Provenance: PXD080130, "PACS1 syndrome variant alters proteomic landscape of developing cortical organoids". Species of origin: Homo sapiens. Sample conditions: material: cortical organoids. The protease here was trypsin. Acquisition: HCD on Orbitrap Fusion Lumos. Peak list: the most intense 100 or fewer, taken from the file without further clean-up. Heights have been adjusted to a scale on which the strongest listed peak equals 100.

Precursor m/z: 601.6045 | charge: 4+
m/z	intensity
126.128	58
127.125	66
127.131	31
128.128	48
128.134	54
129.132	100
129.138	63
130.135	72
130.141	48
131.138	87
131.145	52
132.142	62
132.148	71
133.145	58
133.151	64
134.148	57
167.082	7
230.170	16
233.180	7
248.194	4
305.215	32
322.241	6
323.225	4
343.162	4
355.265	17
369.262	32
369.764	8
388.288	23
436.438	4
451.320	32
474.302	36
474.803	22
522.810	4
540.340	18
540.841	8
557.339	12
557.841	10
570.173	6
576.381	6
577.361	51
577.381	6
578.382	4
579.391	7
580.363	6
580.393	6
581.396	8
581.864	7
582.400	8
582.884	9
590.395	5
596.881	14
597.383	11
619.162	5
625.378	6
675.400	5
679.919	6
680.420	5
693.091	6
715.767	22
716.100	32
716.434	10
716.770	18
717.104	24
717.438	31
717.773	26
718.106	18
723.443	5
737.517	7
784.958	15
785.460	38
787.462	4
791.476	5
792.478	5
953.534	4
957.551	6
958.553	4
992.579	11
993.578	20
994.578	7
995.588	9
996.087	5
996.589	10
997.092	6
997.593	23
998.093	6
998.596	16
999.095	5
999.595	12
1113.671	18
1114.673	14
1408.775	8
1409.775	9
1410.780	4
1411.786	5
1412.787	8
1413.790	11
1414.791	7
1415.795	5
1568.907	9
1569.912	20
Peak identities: 451.32: y1; 474.30: y6^2; 737.52: b1; 369.26: b1^2; 540.34: b5^2; 596.88: b6^2; 590.40: y2-NH3; 1113.67: y8-H3PO4; 557.34: y8-H3PO4^2; 1568.91: y13-H3PO4; 784.96: y13-H3PO4^2; 679.92: b8-H3PO4^2; 343.16: int. PTGS; 305.22: cleaved tag; 126.13: tag reporter; 127.13: tag reporter; 127.13: tag reporter; 128.13: tag reporter; 128.13: tag reporter; 129.13: tag reporter; 129.14: tag reporter; 130.14: tag reporter; 130.14: tag reporter; 131.14: tag reporter; 131.15: tag reporter; 132.14: tag reporter; 132.15: tag reporter; 133.15: tag reporter; 133.15: tag reporter; 134.15: tag reporter; 369.76: b1^2 isotope; 474.80: y6^2 isotope; 540.84: b5^2 isotope; 557.84: y8-H3PO4^2 isotope; 597.38: b6^2 isotope; 680.42: b8-H3PO4^2 isotope; 1114.67: y8-H3PO4 isotope
Possible peptides: {"[TMTpro]-K[TMTpro]PTGSLPS[Phospho]PSGVRK[TMTpro]": "firm"}
PTMs: a TMTpro tag on the N-terminus, a TMTpro tag on K1, phosphorylation on S8 and a TMTpro tag on K14 | Explained intensity: 65% | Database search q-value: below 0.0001 | Protein: Echinoderm microtubule-associated protein-like 1 (EML1, O00423) | Organism: Homo sapiens | Stretches of unproven order: P2-S5, P7-S8, P9-R13